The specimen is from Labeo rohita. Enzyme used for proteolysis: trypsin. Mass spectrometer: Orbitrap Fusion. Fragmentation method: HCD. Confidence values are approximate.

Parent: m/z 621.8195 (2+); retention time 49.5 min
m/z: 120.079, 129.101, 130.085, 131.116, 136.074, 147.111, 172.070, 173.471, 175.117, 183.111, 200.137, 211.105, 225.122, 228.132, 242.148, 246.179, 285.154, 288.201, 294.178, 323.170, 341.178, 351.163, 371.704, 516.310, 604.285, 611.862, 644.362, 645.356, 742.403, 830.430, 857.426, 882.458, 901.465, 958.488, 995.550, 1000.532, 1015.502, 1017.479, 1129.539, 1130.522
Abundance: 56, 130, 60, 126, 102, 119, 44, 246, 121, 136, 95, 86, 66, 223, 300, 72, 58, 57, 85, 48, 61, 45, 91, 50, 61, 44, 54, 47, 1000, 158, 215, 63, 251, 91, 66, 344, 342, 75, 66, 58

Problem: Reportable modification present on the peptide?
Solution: None to report.

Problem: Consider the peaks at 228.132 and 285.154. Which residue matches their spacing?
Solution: It works out to 57.022, which fits glycine (G) (residue mass 57.021).

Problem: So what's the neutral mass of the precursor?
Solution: Subtract 1.00728 from the m/z and multiply the result by 2: 1241.624 Da.

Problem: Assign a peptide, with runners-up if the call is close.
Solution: LNGTDPEEVIR [0.99]

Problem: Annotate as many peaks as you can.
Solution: y_1 175.117, y_2 288.201, y_4 516.310, y_5 645.356, y_6 742.403, y_6^2 371.704, y_7 857.426, y_8 958.488, y_9 1015.502, y_10 1129.539, b_2 228.132, b_3 285.154, b_2-NH3 211.105, a_2 200.137, int. NG 172.070
Likely also present: LQVAGEITTGPR [z=2] - b_2 242.148, y_6 644.362, y_8 830.430, y_9 901.465, y_10 1000.532